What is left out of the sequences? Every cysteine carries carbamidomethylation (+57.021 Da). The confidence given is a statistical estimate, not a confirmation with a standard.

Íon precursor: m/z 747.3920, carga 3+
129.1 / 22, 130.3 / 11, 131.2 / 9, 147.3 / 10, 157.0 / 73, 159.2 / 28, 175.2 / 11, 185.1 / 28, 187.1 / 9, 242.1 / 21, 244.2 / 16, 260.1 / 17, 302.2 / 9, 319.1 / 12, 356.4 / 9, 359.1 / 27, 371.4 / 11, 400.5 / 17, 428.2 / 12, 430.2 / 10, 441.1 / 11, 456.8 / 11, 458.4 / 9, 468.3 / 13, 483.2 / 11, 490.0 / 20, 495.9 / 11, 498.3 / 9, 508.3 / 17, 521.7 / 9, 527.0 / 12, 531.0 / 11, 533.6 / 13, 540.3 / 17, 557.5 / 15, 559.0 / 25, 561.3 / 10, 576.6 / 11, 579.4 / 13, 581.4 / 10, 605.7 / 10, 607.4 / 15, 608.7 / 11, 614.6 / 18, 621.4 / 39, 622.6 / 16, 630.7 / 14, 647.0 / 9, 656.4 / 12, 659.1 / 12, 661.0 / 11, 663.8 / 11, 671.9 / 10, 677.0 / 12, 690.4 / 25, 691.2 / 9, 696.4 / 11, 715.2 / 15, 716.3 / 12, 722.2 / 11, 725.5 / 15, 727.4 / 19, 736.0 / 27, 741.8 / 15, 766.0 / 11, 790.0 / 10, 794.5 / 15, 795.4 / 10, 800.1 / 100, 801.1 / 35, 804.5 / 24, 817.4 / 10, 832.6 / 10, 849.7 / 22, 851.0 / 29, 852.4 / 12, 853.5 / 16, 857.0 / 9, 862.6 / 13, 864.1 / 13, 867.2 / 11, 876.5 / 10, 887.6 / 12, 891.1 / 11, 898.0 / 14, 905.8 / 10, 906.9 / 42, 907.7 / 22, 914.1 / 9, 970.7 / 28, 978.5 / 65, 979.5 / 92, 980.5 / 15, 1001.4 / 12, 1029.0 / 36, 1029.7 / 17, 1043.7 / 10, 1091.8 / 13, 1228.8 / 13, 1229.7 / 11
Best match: ALGWDVPAMAHIPLIHGADGAK
Certainty: 98%
Other candidates: -
Modifications: none
Molecular formula: C102H158N28O27S
Mass error: -1.3 ppm
Explained intensity: 24%
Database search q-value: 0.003
Annotated peaks: y10 (978.5); y16(2+) (800.1); y17(2+) (849.7); y18(2+) (906.9); y20(2+) (1029.0); b2 (185.1); b3 (242.1); b4 (428.2); a2 (157.0); imm(W) (159.2)

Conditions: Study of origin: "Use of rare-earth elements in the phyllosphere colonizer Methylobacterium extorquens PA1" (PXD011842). The biological source of the sample is Methylorubrum extorquens PA1. Experimental condition: strain: PA1; material: bacterial cells. Proteins were subjected to digestion with trypsin. MS/MS on Orbitrap Fusion, fragmentation by HCD. Fragment masses are of low resolution, good to about 0.5 m/z.